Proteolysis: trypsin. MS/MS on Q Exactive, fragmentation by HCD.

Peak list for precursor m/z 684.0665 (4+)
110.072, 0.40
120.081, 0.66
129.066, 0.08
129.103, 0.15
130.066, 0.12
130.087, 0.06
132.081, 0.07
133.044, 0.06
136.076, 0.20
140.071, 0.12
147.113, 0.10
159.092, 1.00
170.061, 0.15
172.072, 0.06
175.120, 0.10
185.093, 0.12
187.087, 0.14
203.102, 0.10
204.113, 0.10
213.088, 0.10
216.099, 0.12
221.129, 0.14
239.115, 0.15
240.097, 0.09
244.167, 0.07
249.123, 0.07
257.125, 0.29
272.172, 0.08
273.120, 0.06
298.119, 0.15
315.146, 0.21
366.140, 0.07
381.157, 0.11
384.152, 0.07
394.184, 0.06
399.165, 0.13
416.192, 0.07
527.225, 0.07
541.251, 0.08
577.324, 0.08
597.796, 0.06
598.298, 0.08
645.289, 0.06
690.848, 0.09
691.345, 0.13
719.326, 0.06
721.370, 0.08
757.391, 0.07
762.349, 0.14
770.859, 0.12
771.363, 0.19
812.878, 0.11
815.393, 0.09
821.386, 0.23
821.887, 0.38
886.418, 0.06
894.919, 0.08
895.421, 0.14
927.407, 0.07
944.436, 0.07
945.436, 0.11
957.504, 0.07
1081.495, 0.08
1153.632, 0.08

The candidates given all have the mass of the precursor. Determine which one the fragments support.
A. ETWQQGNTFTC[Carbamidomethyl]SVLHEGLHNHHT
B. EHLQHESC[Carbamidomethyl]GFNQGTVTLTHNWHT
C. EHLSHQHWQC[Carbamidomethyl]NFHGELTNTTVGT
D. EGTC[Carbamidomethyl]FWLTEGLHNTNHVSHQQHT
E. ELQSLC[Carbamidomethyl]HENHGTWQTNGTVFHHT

A, ETWQQGNTFTC[Carbamidomethyl]SVLHEGLHNHHT.

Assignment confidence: confident, 99%
Peaks accounted for: 257.125 is y2, 129.066 is y2 2+, 394.184 is y3, 645.289 is y5, 815.393 is y7, 944.436 is y8, 1081.495 is y9, 541.251 is y9 2+, 597.796 is y10 2+, 690.848 is y12 2+, 770.859 is y13 2+, 821.386 is y14 2+, 894.919 is y15 2+, 945.436 is y16 2+, 239.115 is y2-H2O, 762.349 is y13-NH3 2+, 812.878 is y14-NH3 2+, 213.088 is b2-H2O, 399.165 is b3-H2O, 527.225 is b4-H2O, 927.407 is b8-H2O, 203.102 is a2, 172.072 is internal-GN, 216.099 is internal-NT, 221.129 is internal-TF-CO, 249.123 is internal-TF, 273.120 is internal-GNT, 315.146 is internal-WQ, 416.192 is internal-TWQ, 110.072 is imm H, 120.081 is imm F, 133.044 is imm C(cam), 159.092 is imm W, 598.298 is y10 2+ M+1, 691.345 is y12 2+ M+1, 771.363 is y13 2+ M+1, 821.887 is y14 2+ M+1, 895.421 is y15 2+ M+1